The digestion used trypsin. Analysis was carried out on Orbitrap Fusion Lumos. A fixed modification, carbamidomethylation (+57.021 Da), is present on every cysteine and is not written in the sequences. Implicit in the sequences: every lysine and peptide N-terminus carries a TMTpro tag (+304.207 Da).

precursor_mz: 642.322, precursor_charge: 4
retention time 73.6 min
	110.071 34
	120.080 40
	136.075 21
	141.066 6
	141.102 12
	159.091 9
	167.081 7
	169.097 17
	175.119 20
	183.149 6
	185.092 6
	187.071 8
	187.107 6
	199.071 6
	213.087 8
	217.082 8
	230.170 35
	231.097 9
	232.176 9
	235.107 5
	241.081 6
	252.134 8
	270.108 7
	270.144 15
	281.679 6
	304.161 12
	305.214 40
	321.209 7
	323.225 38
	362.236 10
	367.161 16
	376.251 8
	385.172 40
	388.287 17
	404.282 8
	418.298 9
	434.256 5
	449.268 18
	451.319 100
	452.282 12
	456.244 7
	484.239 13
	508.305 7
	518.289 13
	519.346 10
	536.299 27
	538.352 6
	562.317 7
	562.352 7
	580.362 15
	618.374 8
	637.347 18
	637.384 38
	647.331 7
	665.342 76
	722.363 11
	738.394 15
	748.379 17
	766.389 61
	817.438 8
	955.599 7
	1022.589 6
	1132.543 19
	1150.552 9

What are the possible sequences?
{"GSSETPATDVFSSTEEGEK": 0.99}

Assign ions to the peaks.
120.080 -> imm(F), 141.102 -> int. PA-CO, 169.097 -> int. PA, 187.071 -> int. EG, 199.071 -> int. SE-H2O, 213.087 -> int. ET-H2O, 217.082 -> int. SE, 231.097 -> int. ET, 235.107 -> int. FS, 252.134 -> int. TPA-H2O, 270.144 -> int. TPA, 281.679 -> y2-H2O++, 305.214 -> cleaved tag, 362.236 -> b1, 385.172 -> int. PATD, 449.268 -> b2, 451.319 -> y1, 484.239 -> int. PATDV, 508.305 -> a3, 518.289 -> b3-H2O, 536.299 -> b3, 562.352 -> y2-H2O, 580.362 -> y2, 637.347 -> a4, 637.384 -> y3, 647.331 -> b4-H2O, 665.342 -> b4, 738.394 -> a5, 748.379 -> b5-H2O, 766.389 -> b5, 1132.543 -> b9-H2O, 1150.552 -> b9

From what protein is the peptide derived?
26S proteasome non-ATPase regulatory subunit 12 (Psmd12, Q9D8W5), residues 331 to 349.

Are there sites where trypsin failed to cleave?
No, none.

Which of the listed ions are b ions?
b1, b2, b3, b4, b5 and b9.